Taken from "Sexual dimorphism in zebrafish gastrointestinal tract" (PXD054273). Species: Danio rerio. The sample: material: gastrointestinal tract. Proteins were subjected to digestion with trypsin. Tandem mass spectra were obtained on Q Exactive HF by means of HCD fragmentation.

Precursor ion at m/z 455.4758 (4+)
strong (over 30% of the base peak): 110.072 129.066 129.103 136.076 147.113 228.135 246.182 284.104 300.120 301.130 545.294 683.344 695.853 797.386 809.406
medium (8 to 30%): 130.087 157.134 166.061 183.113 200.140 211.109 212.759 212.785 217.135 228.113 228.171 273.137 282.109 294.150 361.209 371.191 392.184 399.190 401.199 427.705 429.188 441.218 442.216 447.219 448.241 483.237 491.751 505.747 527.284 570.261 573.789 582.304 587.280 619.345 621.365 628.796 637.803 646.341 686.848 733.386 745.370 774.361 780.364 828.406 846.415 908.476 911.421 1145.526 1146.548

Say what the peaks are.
[(110.072, "imm. H"), (129.066, "b2"), (129.103, "y1-H2O"), (130.087, "y1-NH3"), (136.076, "imm. Y"), (147.113, "y1"), (228.171, "y2-H2O"), (246.182, "y2"), (273.137, "internal YH-CO"), (282.109, "internal PSD-H2O"), (300.120, "internal PSD"), (301.130, "internal YH"), (361.209, "y3"), (399.190, "internal PSDV"), (429.188, "b4"), (441.218, "y15⁴⁺"), (448.241, "y4"), (483.237, "internal HPFT"), (505.747, "b9²⁺"), (527.284, "y5-H2O"), (545.294, "y5"), (573.789, "y10²⁺"), (582.304, "internal PFTHV"), (587.280, "b10²⁺"), (628.796, "b11-H2O²⁺"), (637.803, "b11²⁺"), (646.341, "y6"), (686.848, "y12-H2O²⁺"), (695.853, "y12²⁺"), (745.370, "internal PFTHVY"), (774.361, "b7"), (809.406, "y7"), (908.476, "y8"), (911.421, "b8")]

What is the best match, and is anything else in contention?
1. GAYHPFTHVYTPSDVK, 99%